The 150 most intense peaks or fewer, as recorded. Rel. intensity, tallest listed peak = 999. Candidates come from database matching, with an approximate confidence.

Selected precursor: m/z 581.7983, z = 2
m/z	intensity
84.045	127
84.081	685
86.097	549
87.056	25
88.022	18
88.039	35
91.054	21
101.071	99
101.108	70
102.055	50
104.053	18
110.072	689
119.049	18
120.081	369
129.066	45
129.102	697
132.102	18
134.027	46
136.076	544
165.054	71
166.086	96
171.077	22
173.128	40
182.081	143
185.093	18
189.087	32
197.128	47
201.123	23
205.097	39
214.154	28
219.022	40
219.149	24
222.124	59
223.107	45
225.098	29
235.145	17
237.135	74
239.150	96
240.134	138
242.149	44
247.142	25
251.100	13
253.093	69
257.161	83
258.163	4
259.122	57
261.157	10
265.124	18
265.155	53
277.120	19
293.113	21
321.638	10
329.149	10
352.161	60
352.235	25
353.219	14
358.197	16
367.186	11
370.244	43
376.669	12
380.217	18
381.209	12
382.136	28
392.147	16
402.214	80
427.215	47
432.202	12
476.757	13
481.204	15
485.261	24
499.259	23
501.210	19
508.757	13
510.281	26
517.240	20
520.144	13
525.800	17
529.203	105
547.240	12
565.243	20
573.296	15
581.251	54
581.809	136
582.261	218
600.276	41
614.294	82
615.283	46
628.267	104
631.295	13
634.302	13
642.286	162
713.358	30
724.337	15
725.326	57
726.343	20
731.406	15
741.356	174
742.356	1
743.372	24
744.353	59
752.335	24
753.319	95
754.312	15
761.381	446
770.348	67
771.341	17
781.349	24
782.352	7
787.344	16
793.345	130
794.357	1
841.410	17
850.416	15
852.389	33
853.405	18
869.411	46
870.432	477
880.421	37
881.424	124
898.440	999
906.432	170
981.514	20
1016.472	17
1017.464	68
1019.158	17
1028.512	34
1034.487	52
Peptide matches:
1. KQIFEDHVF (prob. 99%)
Mods: none; Calculated mass: 1161.5819 Da; Intensity explained: 57%; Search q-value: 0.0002; Organism: Homo sapiens
Matched peaks: 84.045 is imm E-H2O; 84.081 is imm K-NH3; 86.097 is imm L/I; 88.039 is imm D; 101.071 is imm Q; 101.108 is a1; 102.055 is imm E; 110.072 is imm H; 120.081 is imm F; 166.086 is y1; 214.154 is internal-QI-CO; 225.098 is internal-DH-CO; 237.135 is internal-HV; 239.150 is b2-H2O; 240.134 is b2-NH3; 242.149 is internal-QI; 247.142 is y2-H2O; 253.093 is internal-DH; 257.161 is b2; 258.163 is b2 isotope; 259.122 is y4^2; 261.157 is internal-IF; 265.155 is y2; 277.120 is internal-FE; 352.161 is internal-DHV; 352.235 is b3-H2O; 353.219 is b3-NH3; 370.244 is b3; 382.136 is internal-EDH; 392.147 is internal-FED; 402.214 is y3; 481.204 is internal-EDHV; 499.259 is b8^2; 517.240 is y4; 529.203 is internal-FEDH; 628.267 is y5-H2O; 743.372 is b6-H2O; 744.353 is b6-NH3; 761.381 is b6; 793.345 is y6; 880.421 is b7-H2O; 898.440 is b7; 906.432 is y7; 1016.472 is y8-H2O; 1017.464 is y8-NH3; 1034.487 is y8

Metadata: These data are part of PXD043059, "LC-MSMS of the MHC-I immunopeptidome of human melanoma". Organism(s): Homo sapiens. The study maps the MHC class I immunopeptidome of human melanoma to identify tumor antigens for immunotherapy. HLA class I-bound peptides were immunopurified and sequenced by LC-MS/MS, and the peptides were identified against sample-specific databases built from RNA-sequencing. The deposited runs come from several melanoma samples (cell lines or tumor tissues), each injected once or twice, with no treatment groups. Experimental condition: extract: MHC class I immunoprecipitated peptides. Digestion enzyme: none used. Mass spectrometer: orbitrap.